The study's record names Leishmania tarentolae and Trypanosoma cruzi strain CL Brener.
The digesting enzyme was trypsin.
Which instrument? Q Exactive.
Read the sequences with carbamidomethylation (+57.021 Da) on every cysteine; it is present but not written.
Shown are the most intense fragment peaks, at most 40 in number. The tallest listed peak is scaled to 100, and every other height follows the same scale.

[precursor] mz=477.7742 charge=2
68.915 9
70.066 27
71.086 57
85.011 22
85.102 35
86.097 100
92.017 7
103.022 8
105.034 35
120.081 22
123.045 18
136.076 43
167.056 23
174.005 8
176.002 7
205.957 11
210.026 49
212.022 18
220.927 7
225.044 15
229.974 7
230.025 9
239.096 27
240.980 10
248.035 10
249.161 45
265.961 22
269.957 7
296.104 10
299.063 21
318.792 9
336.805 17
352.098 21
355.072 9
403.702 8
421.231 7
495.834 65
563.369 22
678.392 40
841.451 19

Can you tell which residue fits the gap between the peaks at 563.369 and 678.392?
The match is aspartate (D): gap 115.023, residue mass 115.027.

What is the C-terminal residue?
K, that is, lysine.

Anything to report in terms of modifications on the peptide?
No, none to report.

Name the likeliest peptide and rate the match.
IYDFIRK
Est. probability: 90%

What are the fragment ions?
- L/I immonium, 86.097
- F immonium, 120.081
- Y immonium, 136.076
- a2, 249.161
- y6++, 421.231
- y4, 563.369
- y5, 678.392
- y6, 841.451

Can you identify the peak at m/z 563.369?
The ion at m/z 563.369 is y4, corresponding to the last 4 residues (FIRK), charge 1+.

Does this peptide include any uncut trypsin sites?
The number of missed sites is 1: after R6.